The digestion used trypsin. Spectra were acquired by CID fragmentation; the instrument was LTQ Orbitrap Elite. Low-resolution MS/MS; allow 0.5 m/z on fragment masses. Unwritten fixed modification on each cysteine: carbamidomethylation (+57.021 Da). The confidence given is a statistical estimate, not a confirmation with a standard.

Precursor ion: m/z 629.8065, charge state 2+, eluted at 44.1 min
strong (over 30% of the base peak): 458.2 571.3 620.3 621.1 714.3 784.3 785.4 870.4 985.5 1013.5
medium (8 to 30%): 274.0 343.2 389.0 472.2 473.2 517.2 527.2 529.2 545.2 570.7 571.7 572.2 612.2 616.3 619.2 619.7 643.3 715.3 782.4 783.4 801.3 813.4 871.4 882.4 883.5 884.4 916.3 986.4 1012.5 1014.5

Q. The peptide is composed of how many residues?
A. 12 amino acid residues.

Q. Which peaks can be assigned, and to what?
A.
- y3, 343.2
- y4, 458.2
- y5, 529.2
- y6, 643.3
- y7, 714.3
- y8, 813.4
- y9, 870.4
- y10, 985.5
- b2, 274.0
- b3, 389.0
- b5, 545.2
- b6, 616.3
- b8, 801.3
- b9, 916.3
- b10, 1013.5
- b5-H2O, 527.2
- b8-H2O, 783.4
- a5, 517.2
- y7 isotope, 715.3
- y9 isotope, 871.4
- y10 isotope, 986.4
- b10 isotope, 1014.5

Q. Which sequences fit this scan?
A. SWDGVANADPVK [99%]

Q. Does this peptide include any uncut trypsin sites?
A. None present.

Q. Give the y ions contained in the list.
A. y3, y4, y5, y6, y7, y8, y9 and y10.